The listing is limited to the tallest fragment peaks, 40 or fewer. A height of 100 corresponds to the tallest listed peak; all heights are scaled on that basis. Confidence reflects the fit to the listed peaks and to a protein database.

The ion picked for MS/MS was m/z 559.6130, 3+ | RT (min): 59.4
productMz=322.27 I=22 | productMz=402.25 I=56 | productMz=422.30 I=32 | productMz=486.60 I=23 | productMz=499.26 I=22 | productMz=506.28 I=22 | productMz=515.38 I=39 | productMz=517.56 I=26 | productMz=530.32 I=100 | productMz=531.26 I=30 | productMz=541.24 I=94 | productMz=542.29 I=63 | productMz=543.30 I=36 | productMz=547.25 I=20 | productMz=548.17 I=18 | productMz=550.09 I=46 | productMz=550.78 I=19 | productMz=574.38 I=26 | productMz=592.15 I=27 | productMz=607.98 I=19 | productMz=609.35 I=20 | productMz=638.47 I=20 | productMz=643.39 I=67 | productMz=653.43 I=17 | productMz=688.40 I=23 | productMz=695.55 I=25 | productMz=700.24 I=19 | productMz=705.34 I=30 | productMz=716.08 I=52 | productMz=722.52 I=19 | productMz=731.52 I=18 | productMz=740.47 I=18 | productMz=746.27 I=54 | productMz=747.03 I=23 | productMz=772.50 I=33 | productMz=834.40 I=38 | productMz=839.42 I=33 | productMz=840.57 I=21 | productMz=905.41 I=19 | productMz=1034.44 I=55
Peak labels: 322.27 [y5++]; 402.25 [y3+]; 422.30 [y7++]; 486.60 [y8++]; 530.32 [y4+]; 531.26 [y4+ isotope]; 574.38 [b10++]; 592.15 [b5+]; 607.98 [y10++]; 638.47 [b11++]; 643.39 [y5+]; 688.40 [b6-NH3+]; 695.55 [b12++]; 705.34 [b6+]; 746.27 [y12++]; 772.50 [y6+]; 834.40 [b7+]; 905.41 [b8+]; 1034.44 [b9+]
Candidates, best first:
#1 GQYNELEAEIQNLR | 0.99
Chemical formula: C71H113N21O26
Precursor mass error: +0.4 ppm
Explained intensity: 52%
Backbone bonds with an ion: 10 of 13
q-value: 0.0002
Order not shown by the fragments: G1-Q2, Y3-N4, L13-R14

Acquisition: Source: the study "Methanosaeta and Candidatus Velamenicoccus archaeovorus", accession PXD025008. Sample details: run type: fraction series; organism: Methanosaeta and Candidatus Velamenicoccus archaeovorus (enrichment culture); material: cells; medium: methanogenic medium with limonene as carbon source; extract: 10 000 S pellet (10kS cells); fraction: gel slice 04. Proteolysis was carried out with trypsin. Note that the data were acquired on LTQ Orbitrap Velos with CID fragmentation. Expect fragment mass errors of up to 0.5 m/z.